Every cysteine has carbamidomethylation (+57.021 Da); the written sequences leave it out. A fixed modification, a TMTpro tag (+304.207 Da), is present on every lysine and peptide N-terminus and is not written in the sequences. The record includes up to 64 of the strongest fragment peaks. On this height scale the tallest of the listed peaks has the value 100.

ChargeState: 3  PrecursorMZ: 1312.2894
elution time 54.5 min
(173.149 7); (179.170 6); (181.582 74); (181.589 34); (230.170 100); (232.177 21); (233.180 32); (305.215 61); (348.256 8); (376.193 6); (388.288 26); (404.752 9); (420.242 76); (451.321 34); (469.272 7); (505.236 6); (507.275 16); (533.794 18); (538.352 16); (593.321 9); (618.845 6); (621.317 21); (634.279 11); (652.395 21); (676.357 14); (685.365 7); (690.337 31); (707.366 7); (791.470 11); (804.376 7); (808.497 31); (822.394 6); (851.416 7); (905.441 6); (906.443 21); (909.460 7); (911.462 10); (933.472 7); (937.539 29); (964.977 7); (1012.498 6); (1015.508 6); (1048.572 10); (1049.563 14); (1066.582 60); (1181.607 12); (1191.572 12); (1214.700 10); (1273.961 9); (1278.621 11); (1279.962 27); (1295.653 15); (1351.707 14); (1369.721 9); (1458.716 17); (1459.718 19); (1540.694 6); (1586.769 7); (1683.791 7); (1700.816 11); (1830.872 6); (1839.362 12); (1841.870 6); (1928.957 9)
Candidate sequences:
  DSNSNKDS(+79.97)EENVNLNQYNDEERNSK: 0.80
  DSNS(+79.97)NKDSEENVNLNQYNDEERNSK: 0.20
Precursor neutral mass: 3933.846 Da
Marked peaks, assuming the first: 451.32 y1; 538.35 y2; 652.40 y3; 808.50 y4; 404.75 y4 2+; 937.54 y5; 469.27 y5 2+; 1066.58 y6; 533.79 y6 2+; 1181.61 y7; 1295.65 y8; 1458.72 y9; 1586.77 y10; 1700.82 y11; 420.24 b1; 507.28 b2; 621.32 b3; 822.39 b5; 1369.72 b7; 685.37 b7 2+; 791.47 y4-NH3; 1048.57 y6-H2O; 1049.56 y6-NH3; 1278.62 y8-NH3; 1683.79 y11-NH3; 1191.57 y17-NH3 2+; 690.34 b4-H2O; 804.38 b5-H2O; 618.85 b6-H2O 2+; 1351.71 b7-H2O; 676.36 b7-H2O 2+; 1012.50 b13-H3PO4 2+; 593.32 a3; 305.22 intact tag; 1459.72 y9 isotope

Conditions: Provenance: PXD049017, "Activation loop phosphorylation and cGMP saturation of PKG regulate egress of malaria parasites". Sampled organism(s): Plasmodium falciparum 3D7. Experimental condition: strain: 3D7; material: schizonts; treatment: compound 2 for 2 h then washout for 15 min; extract: phosphopeptides (SMOAC TiO2 and Fe-NTA), high pH reversed-phase fraction; tmt mix: PKG-GFP control, pkg T695A and pkg T695E lines (rapamycin treated), 3 biological x 2 technical replicates; fraction: 4. The protein sample was treated with trypsin for digestion. Data were collected with HCD fragmentation on Orbitrap Eclipse.